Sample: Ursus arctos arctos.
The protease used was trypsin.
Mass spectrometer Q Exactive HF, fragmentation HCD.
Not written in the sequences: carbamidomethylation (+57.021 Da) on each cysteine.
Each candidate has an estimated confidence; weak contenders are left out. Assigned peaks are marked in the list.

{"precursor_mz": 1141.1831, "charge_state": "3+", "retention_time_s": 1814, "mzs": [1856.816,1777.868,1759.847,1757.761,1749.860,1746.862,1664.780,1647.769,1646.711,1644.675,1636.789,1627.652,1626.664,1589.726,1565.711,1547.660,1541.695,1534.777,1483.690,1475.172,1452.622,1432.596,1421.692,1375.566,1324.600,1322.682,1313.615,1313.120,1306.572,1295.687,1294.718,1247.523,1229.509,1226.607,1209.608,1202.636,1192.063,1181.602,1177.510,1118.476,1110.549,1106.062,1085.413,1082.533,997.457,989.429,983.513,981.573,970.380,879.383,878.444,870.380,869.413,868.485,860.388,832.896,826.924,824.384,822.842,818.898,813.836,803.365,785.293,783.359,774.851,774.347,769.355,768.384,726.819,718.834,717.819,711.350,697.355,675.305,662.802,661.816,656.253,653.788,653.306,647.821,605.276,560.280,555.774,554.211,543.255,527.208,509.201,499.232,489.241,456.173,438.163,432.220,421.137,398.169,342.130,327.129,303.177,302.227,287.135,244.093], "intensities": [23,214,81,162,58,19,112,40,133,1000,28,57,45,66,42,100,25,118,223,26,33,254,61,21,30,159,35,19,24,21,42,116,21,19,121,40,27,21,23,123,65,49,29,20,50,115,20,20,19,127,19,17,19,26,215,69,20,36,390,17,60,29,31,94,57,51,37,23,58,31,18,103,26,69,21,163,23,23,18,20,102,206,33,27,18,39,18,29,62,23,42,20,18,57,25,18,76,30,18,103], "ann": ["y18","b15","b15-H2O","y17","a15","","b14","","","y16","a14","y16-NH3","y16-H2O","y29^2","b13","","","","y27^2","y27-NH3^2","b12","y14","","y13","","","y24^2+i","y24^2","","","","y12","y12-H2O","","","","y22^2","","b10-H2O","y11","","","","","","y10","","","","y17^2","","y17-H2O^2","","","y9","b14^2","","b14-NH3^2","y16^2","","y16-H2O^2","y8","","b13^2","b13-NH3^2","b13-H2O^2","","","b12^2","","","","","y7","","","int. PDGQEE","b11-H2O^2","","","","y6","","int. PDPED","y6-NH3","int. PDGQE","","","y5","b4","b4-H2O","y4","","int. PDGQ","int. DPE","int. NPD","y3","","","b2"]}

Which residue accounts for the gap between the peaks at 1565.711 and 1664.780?
With a residue mass of 99.068, valine (V) matches the gap of 99.069.

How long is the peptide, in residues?
31 residues.

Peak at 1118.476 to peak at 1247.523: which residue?
The gap amounts to 129.047; the matching residue is glutamate (E) at residue mass 129.043.

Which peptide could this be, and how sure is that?
ENPDPEDLEREQLVIPDGQEEEGQDAGEAGR
Certainty: secure

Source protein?
Uncharacterized protein (A0A452RI49, Ursus americanus), residues 124 to 154; number of other genes with the same peptide: 1.

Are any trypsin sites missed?
1, on the C-terminal side of R10.

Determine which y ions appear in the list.
y3, y4, y5, y6, y7, y8, y9, y10, y11, y12, y13, y14, y16, y17, y18, y22, y24, y27 and y29.

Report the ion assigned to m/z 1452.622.
m/z 1452.622 represents b12, namely the first 12 residues (ENPDPEDLEREQ), charge 1+.